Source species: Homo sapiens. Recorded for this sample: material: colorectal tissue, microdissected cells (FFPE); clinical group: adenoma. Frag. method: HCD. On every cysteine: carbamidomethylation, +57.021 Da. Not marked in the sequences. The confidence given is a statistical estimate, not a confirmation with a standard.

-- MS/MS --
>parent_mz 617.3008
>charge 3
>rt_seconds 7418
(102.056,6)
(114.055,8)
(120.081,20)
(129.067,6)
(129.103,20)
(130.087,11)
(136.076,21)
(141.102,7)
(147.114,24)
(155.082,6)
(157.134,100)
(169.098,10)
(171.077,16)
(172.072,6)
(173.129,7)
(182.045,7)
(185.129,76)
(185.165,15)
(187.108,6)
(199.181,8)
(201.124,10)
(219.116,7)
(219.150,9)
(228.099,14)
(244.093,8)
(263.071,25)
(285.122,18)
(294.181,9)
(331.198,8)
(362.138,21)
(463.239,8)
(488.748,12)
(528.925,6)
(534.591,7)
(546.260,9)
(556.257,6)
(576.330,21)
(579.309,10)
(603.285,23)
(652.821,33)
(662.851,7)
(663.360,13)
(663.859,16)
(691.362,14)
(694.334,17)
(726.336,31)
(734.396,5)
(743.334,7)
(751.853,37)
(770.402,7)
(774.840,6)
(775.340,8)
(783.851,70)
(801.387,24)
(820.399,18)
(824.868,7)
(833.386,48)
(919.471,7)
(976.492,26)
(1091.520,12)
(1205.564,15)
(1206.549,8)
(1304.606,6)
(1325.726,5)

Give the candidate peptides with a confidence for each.
ALVDM[Oxidation]VNDGVEDLRCK, probability 99%

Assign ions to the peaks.
m/z 102.056: imm E
m/z 129.103: y1-H2O
m/z 130.087: y1-NH3
m/z 147.114: y1
m/z 157.134: a2
m/z 185.129: b2
m/z 263.071: int DM[Oxidation]
m/z 362.138: int VDM[Oxidation]
m/z 488.748: y8^2+
m/z 546.260: b5
m/z 576.330: y4
m/z 603.285: y10^2+
m/z 652.821: y11^2+
m/z 691.362: y5
m/z 694.334: y12-CH4SO^2+
m/z 726.336: y12^2+
m/z 751.853: y13-CH4SO^2+
m/z 774.840: y13-H2O^2+
m/z 775.340: y13-NH3^2+
m/z 783.851: y13^2+
m/z 801.387: y14-CH4SO^2+
m/z 820.399: y6
m/z 824.868: y14-NH3^2+
m/z 833.386: y14^2+
m/z 919.471: y7
m/z 976.492: y8
m/z 1091.520: y9
m/z 1205.564: y10

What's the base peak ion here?
The identity of the m/z 157.134 peak is a2: the first 2 residues (AL), charge 1+, minus CO.